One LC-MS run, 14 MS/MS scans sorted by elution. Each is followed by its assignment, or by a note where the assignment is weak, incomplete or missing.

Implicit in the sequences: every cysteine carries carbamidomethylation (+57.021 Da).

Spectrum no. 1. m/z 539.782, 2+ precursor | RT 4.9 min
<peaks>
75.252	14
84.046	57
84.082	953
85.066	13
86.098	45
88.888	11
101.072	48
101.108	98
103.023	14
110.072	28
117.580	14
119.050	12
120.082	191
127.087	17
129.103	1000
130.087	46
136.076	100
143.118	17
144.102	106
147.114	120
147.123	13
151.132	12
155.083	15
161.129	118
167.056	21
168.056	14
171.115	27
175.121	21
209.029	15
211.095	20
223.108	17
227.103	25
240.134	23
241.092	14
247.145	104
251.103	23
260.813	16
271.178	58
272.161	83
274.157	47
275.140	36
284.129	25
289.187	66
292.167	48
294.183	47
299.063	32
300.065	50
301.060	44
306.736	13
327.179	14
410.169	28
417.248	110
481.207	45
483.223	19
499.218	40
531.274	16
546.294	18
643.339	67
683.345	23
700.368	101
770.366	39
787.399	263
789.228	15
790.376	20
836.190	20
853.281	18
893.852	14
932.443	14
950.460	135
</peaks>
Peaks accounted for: no ion series assigned
First choice: no reliable match

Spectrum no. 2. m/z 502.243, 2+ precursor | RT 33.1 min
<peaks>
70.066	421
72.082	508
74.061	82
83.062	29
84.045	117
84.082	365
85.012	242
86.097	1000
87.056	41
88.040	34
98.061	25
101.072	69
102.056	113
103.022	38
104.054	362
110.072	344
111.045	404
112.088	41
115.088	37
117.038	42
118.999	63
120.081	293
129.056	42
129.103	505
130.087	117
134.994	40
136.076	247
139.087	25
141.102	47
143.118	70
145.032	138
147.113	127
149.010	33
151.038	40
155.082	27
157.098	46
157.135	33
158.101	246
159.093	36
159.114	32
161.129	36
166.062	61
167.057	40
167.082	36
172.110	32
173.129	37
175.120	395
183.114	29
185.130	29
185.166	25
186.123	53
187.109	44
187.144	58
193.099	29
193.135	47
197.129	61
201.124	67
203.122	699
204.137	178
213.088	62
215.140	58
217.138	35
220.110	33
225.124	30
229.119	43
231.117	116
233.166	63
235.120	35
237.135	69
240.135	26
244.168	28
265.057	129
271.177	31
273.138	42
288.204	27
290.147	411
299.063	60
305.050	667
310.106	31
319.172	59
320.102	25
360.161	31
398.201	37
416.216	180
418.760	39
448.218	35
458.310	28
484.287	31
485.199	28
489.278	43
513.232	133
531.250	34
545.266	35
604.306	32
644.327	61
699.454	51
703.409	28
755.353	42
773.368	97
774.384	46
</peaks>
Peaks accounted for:
| m/z | ion |
|---|---|
| 147.11 | y1 |
| 204.14 | y2 |
| 416.22 | y4 |
| 644.33 | y6 |
| 773.37 | y7 |
| 231.12 | b2 |
| 360.16 | b3 |
| 129.10 | y1-H2O |
| 130.09 | y1-NH3 |
| 186.12 | y2-H2O |
| 187.11 | y2-NH3 |
| 398.20 | y4-H2O |
| 513.23 | y5-H2O |
| 755.35 | y7-H2O |
| 203.12 | a2 |
| 70.07 | imm. P |
| 72.08 | imm. V |
| 84.05 | imm. E-H2O |
| 84.08 | imm. K-NH3 |
| 86.10 | imm. L/I |
| 88.04 | imm. D |
| 102.06 | imm. E |
| 104.05 | imm. M |
First choice: MVEIS[Formyl]PDGK - 75%; or something else - 25%

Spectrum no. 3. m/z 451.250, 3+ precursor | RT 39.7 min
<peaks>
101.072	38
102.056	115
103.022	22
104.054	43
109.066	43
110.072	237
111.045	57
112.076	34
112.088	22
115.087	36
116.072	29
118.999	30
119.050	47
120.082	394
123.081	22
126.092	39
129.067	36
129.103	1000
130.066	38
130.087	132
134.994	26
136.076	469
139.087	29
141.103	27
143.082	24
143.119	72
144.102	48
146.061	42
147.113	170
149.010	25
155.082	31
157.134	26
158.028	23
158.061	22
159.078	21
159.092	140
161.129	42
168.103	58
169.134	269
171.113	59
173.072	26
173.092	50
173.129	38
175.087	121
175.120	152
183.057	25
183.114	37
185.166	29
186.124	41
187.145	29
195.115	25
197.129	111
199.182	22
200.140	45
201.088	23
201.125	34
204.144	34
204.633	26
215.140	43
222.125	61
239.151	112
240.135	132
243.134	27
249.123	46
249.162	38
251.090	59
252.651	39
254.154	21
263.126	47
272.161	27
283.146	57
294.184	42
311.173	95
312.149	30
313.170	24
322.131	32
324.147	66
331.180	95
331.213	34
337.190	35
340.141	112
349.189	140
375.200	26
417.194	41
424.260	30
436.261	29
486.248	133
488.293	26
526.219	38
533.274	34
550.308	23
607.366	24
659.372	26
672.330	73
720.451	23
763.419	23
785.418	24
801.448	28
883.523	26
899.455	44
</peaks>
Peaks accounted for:
| m/z | ion |
|---|---|
| 147.11 | y1 |
| 349.19 | y2 |
| 486.25 | y3 |
| 672.33 | y4 |
| 785.42 | y5 |
| 899.46 | y6 |
| 129.10 | y1-H2O |
| 130.09 | y1-NH3 |
| 331.18 | y2-H2O |
| 239.15 | b2-H2O |
| 240.14 | b2-NH3 |
| 337.19 | b3-NH3 |
| 436.26 | b4-NH3 |
| 101.07 | a1 |
| 311.17 | int(PVN) |
| 424.26 | int(PVNL) |
| 526.22 | int(WHW[Oxidation]) |
| 110.07 | imm. H |
| 159.09 | imm. W |
First choice: QKPVNLWHW[Oxidation]K - 75%; or something else - 25%

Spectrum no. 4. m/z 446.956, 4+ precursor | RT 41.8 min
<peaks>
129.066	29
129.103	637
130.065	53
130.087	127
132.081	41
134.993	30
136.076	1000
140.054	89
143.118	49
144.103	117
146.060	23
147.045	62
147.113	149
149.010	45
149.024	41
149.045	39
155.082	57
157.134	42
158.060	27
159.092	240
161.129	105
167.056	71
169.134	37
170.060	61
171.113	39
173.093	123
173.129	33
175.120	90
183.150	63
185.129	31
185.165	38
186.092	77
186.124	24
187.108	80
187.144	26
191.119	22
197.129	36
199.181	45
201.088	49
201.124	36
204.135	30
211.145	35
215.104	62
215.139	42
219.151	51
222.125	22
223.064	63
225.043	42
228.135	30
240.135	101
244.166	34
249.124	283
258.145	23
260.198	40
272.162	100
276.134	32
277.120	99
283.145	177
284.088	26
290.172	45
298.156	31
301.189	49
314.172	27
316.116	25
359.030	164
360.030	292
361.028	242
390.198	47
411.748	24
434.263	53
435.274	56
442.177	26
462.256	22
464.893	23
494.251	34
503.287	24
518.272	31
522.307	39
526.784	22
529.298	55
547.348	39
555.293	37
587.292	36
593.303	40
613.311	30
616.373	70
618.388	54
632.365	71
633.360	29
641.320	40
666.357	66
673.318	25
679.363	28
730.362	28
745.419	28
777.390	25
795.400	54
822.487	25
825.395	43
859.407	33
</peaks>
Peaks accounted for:
| m/z | ion |
|---|---|
| 147.11 | y1 |
| 290.17 | y2 |
| 593.30 | y5 |
| 730.36 | y6 |
| 859.41 | y7 |
| 494.25 | y8++ |
| 587.29 | y9++ |
| 673.32 | y11++ |
| 129.10 | y1-H2O |
| 130.09 | y1-NH3 |
| 272.16 | y2-H2O |
| 518.27 | y4-H2O |
| 529.30 | y5-CH4SO |
| 666.36 | y6-CH4SO |
| 795.40 | y7-CH4SO |
| 462.26 | y8-CH4SO++ |
| 555.29 | y9-CH4SO++ |
| 641.32 | y11-CH4SO++ |
| 283.15 | a2 |
| 136.08 | imm. Y |
| 159.09 | imm. W |
First choice: YFEGDWKEHGM[Oxidation]VE[Methyl]K - 75%; or something else - 25%

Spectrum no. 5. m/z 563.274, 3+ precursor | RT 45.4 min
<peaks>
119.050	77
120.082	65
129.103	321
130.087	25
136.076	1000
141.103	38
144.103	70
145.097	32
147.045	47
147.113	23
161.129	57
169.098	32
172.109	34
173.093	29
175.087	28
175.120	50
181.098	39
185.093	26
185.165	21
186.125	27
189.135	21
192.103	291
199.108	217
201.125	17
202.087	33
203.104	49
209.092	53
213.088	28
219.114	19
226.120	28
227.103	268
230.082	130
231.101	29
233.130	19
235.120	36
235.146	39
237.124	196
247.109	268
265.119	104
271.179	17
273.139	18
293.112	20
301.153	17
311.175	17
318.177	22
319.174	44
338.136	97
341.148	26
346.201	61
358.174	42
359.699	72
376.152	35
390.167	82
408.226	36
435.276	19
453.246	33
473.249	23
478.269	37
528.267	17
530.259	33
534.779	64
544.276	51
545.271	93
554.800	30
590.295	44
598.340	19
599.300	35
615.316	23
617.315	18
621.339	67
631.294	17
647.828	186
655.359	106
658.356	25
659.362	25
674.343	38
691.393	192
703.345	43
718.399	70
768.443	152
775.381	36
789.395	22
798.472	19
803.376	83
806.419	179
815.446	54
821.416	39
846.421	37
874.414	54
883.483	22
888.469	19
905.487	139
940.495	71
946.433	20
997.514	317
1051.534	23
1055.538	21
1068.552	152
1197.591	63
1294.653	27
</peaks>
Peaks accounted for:
| m/z | ion |
|---|---|
| 147.11 | y1 |
| 691.39 | y6 |
| 346.20 | y6++ |
| 806.42 | y7 |
| 905.49 | y8 |
| 453.25 | y8++ |
| 1068.55 | y9 |
| 534.78 | y9++ |
| 1197.59 | y10 |
| 599.30 | y10++ |
| 1294.65 | y11 |
| 647.83 | y11++ |
| 265.12 | b2 |
| 129.10 | y1-H2O |
| 130.09 | y1-NH3 |
| 789.40 | y7-NH3 |
| 888.47 | y8-NH3 |
| 1051.53 | y9-NH3 |
| 590.30 | y10-H2O++ |
| 703.35 | y12-H2O++ |
| 247.11 | b2-H2O |
| 376.15 | b3-H2O |
| 237.12 | a2 |
| 390.17 | int(PEY) |
| 136.08 | imm. Y |
First choice: YTEPEYVDGR[Methyl]GPYK - 55%; or something else - 45%

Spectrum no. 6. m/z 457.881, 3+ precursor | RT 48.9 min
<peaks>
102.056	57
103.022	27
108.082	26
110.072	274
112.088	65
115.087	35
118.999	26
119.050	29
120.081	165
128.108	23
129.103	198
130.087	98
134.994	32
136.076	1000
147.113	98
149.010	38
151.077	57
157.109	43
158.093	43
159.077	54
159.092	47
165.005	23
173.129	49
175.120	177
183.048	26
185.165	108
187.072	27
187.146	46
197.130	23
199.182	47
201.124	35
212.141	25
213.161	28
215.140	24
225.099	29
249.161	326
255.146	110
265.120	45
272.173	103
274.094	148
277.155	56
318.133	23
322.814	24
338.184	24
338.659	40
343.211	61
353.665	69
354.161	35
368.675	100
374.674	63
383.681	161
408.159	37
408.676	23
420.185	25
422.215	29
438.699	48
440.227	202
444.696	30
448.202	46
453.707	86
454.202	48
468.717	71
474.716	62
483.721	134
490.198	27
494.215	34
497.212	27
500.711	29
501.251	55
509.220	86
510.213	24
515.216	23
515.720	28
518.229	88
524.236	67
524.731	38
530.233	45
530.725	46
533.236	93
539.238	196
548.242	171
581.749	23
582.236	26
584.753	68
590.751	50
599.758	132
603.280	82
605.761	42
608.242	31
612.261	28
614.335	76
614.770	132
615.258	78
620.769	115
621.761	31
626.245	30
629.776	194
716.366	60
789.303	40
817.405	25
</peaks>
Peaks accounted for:
| m/z | ion |
|---|---|
| 175.12 | y1 |
| 272.17 | y2 |
| 343.21 | y3 |
| 448.20 | y8++ |
| 483.72 | y9++ |
| 322.81 | y9+++ |
| 548.24 | y10++ |
| 629.78 | y11++ |
| 420.19 | y11+++ |
| 277.16 | b2 |
| 157.11 | y1-H2O |
| 158.09 | y1-NH3 |
| 255.15 | y2-NH3 |
| 440.23 | y4-NH3 |
| 474.72 | y9-H2O++ |
| 539.24 | y10-H2O++ |
| 620.77 | y11-H2O++ |
| 249.16 | a2 |
| 102.06 | imm. E |
| 112.09 | imm. R-NH3 |
| 136.08 | imm. Y |
First choice: LYEAELSANAPR plus a calcium ion in place of two protons (+37.947 Da), site not determined - 90%

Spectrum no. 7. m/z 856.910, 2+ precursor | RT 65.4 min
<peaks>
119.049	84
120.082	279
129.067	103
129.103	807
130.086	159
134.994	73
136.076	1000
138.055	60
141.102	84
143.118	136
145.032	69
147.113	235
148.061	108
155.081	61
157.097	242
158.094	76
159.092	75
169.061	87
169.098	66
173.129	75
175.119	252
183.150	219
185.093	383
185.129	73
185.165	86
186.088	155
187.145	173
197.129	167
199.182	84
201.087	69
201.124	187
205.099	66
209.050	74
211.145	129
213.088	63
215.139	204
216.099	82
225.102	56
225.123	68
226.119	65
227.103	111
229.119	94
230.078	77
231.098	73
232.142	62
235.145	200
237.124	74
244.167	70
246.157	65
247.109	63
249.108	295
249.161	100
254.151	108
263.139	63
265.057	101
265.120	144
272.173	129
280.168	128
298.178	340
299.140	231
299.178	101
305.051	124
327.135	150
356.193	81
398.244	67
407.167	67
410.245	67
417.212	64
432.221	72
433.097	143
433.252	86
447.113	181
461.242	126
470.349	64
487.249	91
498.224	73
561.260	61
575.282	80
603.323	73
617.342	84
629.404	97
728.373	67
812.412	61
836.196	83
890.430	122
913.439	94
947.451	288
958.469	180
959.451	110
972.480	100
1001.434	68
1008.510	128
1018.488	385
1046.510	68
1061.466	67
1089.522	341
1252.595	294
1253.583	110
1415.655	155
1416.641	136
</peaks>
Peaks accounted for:
| m/z | ion |
|---|---|
| 175.12 | y1 |
| 232.14 | y2 |
| 432.22 | y4 |
| 561.26 | y5 |
| 890.43 | y8 |
| 947.45 | y9 |
| 1018.49 | y10 |
| 1089.52 | y11 |
| 1252.60 | y12 |
| 1415.66 | y13 |
| 185.09 | b2 |
| 298.18 | b3 |
| 461.24 | b4 |
| 158.09 | y1-NH3 |
| 280.17 | b3-H2O |
| 157.10 | a2 |
| 216.10 | int(AGS) |
| 136.08 | imm. Y |
First choice: SPIYYAAGSIEEGE[Methyl]GR - 80%; or something else - 20%

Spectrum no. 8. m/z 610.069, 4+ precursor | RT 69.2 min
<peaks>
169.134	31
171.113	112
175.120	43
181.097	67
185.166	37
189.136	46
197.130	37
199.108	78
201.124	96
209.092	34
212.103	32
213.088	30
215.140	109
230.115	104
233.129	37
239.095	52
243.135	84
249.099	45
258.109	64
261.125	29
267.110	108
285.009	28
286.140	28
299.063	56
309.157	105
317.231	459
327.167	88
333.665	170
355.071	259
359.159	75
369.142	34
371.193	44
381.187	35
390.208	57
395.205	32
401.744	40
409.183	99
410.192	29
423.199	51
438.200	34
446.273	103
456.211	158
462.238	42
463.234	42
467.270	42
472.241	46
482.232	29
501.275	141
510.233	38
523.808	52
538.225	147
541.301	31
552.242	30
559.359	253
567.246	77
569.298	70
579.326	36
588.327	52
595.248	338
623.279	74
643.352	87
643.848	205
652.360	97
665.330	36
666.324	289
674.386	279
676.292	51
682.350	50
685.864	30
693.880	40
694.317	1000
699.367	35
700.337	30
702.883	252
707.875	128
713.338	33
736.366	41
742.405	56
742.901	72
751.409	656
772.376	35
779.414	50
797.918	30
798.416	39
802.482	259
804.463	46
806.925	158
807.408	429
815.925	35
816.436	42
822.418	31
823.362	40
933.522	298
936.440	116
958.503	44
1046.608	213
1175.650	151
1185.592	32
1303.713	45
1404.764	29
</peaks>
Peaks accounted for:
| m/z | ion |
|---|---|
| 175.12 | y1 |
| 317.23 | y2 |
| 446.27 | y3 |
| 559.36 | y4 |
| 674.39 | y5 |
| 802.48 | y6 |
| 401.74 | y6++ |
| 933.52 | y7 |
| 467.27 | y7++ |
| 1046.61 | y8 |
| 523.81 | y8++ |
| 1175.65 | y9 |
| 588.33 | y9++ |
| 1303.71 | y10 |
| 652.36 | y10++ |
| 1404.76 | y11 |
| 702.88 | y11++ |
| 751.41 | y12++ |
| 501.28 | y12+++ |
| 815.93 | y13++ |
| 409.18 | b4 |
| 538.23 | b5 |
| 595.25 | b6 |
| 694.32 | b7 |
| 807.41 | b8 |
| 936.44 | b9 |
| 579.33 | y9-H2O++ |
| 643.35 | y10-H2O++ |
| 643.85 | y10-NH3++ |
| 693.88 | y11-H2O++ |
| 742.41 | y12-H2O++ |
| 742.90 | y12-NH3++ |
| 806.93 | y13-H2O++ |
| 381.19 | a4 |
| 510.23 | a5 |
| 666.32 | a7 |
| 171.11 | int(PT-CO) |
| 181.10 | int(PT-H2O) |
| 199.11 | int(PT) |
| 212.10 | int(TQ-H2O) |
| 215.14 | int(IE-CO) |
| 230.12 | int(TQ) |
| 243.14 | int(IE) |
| 249.10 | int(EH-H2O) |
| 258.11 | int(QE) |
| 267.11 | int(EH) |
| 286.14 | int(EGV) |
| 309.16 | int(PTQ-H2O) |
| 327.17 | int(PTQ) |
| 359.16 | int(TQE) |
| 371.19 | int(QEL) |
| 423.20 | int(HEGV) |
| 456.21 | int(EPTQ) |
| 472.24 | int(TQEL) |
| 569.30 | int(PTQEL) |
| 700.34 | int(PTQELM) |
First choice: AAEHEGVIEPTQELMKDIEK[Methyl]R - 50%; or AAEHEGVIEPTQELMKDIEKR[Methyl] - 35%; or AAEHEGVIEPTQELMKDIE[Methyl]KR - 5%
These differ only in where the modification sits.

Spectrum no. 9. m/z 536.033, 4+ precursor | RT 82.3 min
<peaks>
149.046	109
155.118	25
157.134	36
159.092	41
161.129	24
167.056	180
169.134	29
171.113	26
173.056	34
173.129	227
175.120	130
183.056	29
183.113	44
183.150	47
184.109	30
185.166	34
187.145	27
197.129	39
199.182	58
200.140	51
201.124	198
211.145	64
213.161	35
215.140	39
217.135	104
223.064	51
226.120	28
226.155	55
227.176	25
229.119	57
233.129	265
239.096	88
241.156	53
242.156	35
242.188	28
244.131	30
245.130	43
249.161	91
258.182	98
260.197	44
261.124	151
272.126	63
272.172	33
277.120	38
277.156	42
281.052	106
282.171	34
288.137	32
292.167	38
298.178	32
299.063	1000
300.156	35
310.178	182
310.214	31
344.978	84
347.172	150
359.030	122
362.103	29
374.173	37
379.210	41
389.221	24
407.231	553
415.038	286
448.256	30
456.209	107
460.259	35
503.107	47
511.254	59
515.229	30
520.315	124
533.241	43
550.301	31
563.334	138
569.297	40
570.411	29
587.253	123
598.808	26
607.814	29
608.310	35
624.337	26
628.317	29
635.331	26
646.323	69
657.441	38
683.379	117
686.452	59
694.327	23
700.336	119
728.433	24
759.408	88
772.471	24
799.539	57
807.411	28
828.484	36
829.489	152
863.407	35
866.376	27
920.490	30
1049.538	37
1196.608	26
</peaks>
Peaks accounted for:
| m/z | ion |
|---|---|
| 310.18 | y2 |
| 407.23 | y3 |
| 520.32 | y4 |
| 683.38 | y5 |
| 347.17 | b2 |
| 533.24 | b4 |
| 646.32 | b5 |
| 759.41 | b6 |
| 550.30 | b9++ |
| 607.81 | b10++ |
| 292.17 | y2-H2O |
| 389.22 | y3-H2O |
| 515.23 | b4-H2O |
| 628.32 | b5-H2O |
| 1196.61 | b10-H2O |
| 598.81 | b10-H2O++ |
| 159.09 | imm. W |
| 608.31 | b10++ isotope |
First choice: KW[Dioxidation]ADILPKDDMLYLPYK - 70%; or something else - 30%

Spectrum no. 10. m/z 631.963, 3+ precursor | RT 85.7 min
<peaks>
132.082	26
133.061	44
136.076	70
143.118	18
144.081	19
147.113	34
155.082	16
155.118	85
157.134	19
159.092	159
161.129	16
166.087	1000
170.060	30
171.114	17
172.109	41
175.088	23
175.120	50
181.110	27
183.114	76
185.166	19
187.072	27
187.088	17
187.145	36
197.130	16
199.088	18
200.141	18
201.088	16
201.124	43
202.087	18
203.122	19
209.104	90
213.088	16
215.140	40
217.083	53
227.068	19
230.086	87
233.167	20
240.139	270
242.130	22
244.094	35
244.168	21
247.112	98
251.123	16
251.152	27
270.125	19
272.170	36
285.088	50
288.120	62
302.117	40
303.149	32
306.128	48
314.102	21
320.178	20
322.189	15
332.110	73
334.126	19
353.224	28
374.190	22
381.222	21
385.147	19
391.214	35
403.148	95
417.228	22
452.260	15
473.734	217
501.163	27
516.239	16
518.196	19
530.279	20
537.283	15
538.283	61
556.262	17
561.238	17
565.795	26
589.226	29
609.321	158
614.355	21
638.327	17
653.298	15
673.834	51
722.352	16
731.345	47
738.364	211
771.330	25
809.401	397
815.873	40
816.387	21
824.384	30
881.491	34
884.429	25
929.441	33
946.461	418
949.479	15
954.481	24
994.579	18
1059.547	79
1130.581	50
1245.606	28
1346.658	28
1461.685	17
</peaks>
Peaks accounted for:
| m/z | ion |
|---|---|
| 320.18 | y2 |
| 391.21 | y3 |
| 538.28 | y4 |
| 609.32 | y5 |
| 738.36 | y6 |
| 809.40 | y7 |
| 946.46 | y8 |
| 473.73 | y8++ |
| 1059.55 | y9 |
| 530.28 | y9++ |
| 1130.58 | y10 |
| 565.80 | y10++ |
| 1245.61 | y11 |
| 1346.66 | y12 |
| 673.83 | y12++ |
| 1461.69 | y13 |
| 731.35 | y13++ |
| 824.38 | y14++ |
| 247.11 | b2 |
| 172.11 | y1-NH3 |
| 303.15 | y2-NH3 |
| 374.19 | y3-NH3 |
| 929.44 | y8-NH3 |
| 815.87 | y14-NH3++ |
| 183.11 | b2-CH4SO |
| 771.33 | b7-CH4SO |
| 181.11 | int(HA-CO) |
| 187.07 | int(DA) |
| 201.09 | int(AE) |
| 209.10 | int(HA) |
| 217.08 | int(DT) |
| 251.15 | int(IH) |
| 288.12 | int(TDA) |
| 302.12 | int(WD) |
| 306.13 | int(M[Oxidation]W-CO) |
| 314.10 | int(DTD-H2O) |
| 322.19 | int(AIH) |
| 332.11 | int(DTD) |
| 334.13 | int(M[Oxidation]W) |
| 403.15 | int(DTDA) |
| 159.09 | imm. W |
First choice: VM[Oxidation]WDTDAIHAEAFAMR[Methyl] - 85%; or something else - 15%
Chemical formula: C83H124N22O25S2; Residues the ladder does not order: V1-M2, M15-R16

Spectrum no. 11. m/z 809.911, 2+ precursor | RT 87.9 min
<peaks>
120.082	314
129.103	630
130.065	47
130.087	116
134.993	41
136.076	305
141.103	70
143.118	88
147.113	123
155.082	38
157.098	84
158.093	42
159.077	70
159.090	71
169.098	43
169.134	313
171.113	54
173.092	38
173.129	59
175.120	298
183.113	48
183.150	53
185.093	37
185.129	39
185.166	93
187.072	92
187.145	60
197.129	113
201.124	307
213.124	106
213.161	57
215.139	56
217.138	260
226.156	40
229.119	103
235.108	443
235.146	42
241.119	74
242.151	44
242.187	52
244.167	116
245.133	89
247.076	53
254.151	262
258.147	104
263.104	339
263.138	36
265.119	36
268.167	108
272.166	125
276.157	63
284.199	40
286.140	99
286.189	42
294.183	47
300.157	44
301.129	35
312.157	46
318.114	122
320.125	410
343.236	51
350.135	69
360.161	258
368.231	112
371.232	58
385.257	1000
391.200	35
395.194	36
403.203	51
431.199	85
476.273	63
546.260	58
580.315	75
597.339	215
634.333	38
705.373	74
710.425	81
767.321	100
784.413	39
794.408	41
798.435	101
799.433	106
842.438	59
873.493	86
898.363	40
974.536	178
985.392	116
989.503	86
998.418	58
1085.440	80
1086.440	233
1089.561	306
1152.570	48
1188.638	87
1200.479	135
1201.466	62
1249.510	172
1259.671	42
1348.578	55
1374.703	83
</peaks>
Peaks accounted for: no ion series assigned
First choice: not identified

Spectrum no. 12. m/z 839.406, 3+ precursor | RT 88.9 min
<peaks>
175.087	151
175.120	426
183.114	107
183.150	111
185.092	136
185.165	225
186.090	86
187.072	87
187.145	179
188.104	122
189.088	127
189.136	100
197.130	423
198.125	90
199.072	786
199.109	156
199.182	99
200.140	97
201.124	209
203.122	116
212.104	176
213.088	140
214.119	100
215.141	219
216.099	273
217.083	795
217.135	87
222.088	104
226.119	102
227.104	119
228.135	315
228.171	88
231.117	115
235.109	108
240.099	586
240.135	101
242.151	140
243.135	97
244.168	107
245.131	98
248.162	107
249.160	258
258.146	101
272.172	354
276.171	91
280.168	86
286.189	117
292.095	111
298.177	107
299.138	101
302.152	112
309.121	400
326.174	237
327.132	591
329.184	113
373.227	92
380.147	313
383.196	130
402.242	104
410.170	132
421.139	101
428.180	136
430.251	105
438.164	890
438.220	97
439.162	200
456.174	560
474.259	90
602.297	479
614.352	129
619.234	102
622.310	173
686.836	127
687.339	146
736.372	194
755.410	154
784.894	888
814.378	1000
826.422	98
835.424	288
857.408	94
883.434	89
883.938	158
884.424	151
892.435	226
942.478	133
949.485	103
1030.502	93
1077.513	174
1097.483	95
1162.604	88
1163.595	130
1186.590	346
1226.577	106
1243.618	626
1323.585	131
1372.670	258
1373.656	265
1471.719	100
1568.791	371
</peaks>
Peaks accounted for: no ion series assigned
First choice: none found

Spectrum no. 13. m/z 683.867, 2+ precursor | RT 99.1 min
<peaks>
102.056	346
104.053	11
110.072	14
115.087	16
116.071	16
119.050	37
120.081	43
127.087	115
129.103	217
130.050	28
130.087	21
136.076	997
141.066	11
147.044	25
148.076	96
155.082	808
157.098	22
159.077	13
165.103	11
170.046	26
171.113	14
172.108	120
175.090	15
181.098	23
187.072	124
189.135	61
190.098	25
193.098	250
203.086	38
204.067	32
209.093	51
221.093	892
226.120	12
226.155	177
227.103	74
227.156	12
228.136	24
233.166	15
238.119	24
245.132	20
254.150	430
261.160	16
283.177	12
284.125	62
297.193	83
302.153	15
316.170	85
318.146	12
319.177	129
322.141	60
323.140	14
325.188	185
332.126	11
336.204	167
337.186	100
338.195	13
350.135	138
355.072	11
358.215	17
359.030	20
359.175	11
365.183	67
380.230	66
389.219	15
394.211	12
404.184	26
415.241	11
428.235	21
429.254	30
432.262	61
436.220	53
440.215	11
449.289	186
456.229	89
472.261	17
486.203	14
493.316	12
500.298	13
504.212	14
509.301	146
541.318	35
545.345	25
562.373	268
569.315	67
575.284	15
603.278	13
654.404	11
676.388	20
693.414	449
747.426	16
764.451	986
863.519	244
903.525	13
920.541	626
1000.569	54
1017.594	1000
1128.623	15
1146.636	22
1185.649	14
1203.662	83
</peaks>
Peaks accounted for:
| m/z | ion |
|---|---|
| 189.14 | y1 |
| 336.20 | y2 |
| 449.29 | y3 |
| 562.37 | y4 |
| 693.41 | y5 |
| 764.45 | y6 |
| 863.52 | y7 |
| 432.26 | y7++ |
| 920.54 | y8 |
| 1017.59 | y9 |
| 509.30 | y9++ |
| 1146.64 | y10 |
| 1203.66 | y11 |
| 221.09 | b2 |
| 350.14 | b3 |
| 504.21 | b5 |
| 603.28 | b6 |
| 172.11 | y1-NH3 |
| 319.18 | y2-NH3 |
| 545.35 | y4-NH3 |
| 676.39 | y5-NH3 |
| 747.43 | y6-NH3 |
| 1000.57 | y9-NH3 |
| 1128.62 | y10-H2O |
| 1185.65 | y11-H2O |
| 332.13 | b3-H2O |
| 486.20 | b5-H2O |
| 193.10 | a2 |
| 322.14 | a3 |
| 575.28 | a6 |
| 127.09 | int(PG-CO) |
| 129.10 | int(GV-CO) |
| 155.08 | int(PG) |
| 157.10 | int(GV) |
| 159.08 | int(GE-CO) |
| 171.11 | int(VA) |
| 175.09 | int(AM-CO) |
| 187.07 | int(GE) |
| 203.09 | int(AM) |
| 209.09 | int(EP-H2O) |
| 227.10 | int(EP) |
| 228.14 | int(GVA) |
| 233.17 | int(LF-CO) |
| 245.13 | int(ML) |
| 254.15 | int(PGV) |
| 261.16 | int(LF) |
| 284.13 | int(GEP) |
| 302.15 | int(VAM) |
| 316.17 | int(AML) |
| 325.19 | int(PGVA) |
| 358.22 | int(MLL) |
| 359.18 | int(GVAM) |
| 415.24 | int(VAML) |
| 429.25 | int(AMLL) |
| 456.23 | int(PGVAM) |
| 569.32 | int(PGVAML) |
| 102.06 | imm. E |
| 104.05 | imm. M |
| 120.08 | imm. F |
| 136.08 | imm. Y |
First choice: YGEPGVAMLLFR[Methyl] - 90%
Chemical formula: C64H99N15O16S; Residues the ladder does not order: none

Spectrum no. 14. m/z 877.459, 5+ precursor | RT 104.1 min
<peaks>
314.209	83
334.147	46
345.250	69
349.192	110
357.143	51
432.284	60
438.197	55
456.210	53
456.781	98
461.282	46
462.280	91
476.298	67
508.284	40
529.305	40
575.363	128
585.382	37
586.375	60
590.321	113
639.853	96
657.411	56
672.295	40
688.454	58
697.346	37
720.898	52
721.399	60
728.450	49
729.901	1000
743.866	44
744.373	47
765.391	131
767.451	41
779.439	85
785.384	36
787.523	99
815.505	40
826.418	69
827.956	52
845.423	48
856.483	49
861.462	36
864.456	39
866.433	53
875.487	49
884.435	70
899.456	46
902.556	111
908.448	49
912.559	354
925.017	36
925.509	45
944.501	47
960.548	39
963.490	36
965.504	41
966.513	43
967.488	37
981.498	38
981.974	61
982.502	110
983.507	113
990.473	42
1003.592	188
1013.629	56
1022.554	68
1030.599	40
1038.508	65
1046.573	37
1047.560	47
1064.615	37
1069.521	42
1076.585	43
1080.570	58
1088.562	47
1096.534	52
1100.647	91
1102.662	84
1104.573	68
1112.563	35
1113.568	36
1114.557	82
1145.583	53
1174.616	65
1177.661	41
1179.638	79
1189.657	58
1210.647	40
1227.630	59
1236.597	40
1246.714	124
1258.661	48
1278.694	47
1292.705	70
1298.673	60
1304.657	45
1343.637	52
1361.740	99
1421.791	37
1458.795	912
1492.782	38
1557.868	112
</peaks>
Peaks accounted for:
| m/z | ion |
|---|---|
| 349.19 | y3 |
| 462.28 | y4 |
| 575.36 | y5 |
| 688.45 | y6 |
| 787.52 | y7 |
| 902.56 | y8 |
| 1030.60 | y9 |
| 1177.66 | y10 |
| 1292.71 | y11 |
| 767.45 | y13++ |
| 875.49 | y15++ |
| 925.02 | y16++ |
| 1046.57 | y18++ |
| 334.15 | b3 |
| 743.87 | b13++ |
| 908.45 | b16++ |
| 981.97 | b17++ |
| 1038.51 | b18++ |
| 1145.58 | b20++ |
| 438.20 | b8-NH3++ |
| 744.37 | b13++ isotope |
First choice: VM[Oxidation]SFKPGETQDLHISEFLVDKDVSEIKDFQDVLIIAMK isolated at M+2 - 85%; or VMSFKP[Oxidation]GETQDLHISEFLVDKDVSEIKDFQDVLIIAMK isolated at M+2 - 5%
These differ only in where the modification sits.
Chemical formula: C197H314N46O62S2; Residues the ladder does not order: V1-S3, F4-H13, I14-E16, V19-D20, K21-D22, S24-E25, I26-K27, A36-K38

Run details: Species listed for the study: Candidatus Kuenenia stuttgartensis and Candidatus Brocadia sapporoensis. Sample details: material: enrichment culture biomass. Digestion was done with trypsin. The peptide ions were fragmented by HCD; the mass spectrometer was Q Exactive.